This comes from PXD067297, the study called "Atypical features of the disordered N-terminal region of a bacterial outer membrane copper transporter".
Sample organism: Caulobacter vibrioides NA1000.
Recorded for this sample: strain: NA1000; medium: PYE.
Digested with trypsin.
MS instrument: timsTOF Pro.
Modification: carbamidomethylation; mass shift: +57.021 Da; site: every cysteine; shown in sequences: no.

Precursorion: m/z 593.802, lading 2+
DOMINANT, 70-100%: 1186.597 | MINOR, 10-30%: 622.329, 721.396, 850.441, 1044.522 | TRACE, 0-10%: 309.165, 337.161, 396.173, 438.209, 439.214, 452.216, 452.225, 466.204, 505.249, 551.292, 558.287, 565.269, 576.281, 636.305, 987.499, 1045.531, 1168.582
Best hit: AAGHEVAVYNR (prob. 99%)
Elemental formula: C51H79N17O16; Calculated monoisotopic mass: 1185.5891 Da; Explained intensity: 94%; Bond coverage: 8 of 10; Protein's organism: Caulobacter vibrioides; Observed mass: 1185.589 Da
Peak assignments:
309.165	a(4)
337.161	b(4)
438.209	a(5)
452.225	y(3)
466.204	b(5)
551.292	y(4)
558.287	y(10)^2
565.269	b(6)
622.329	y(5)
636.305	b(7)
721.396	y(6)
850.441	y(7)
987.499	y(8)
1044.522	y(9)
1045.531	y(9) isotope
1186.597	parent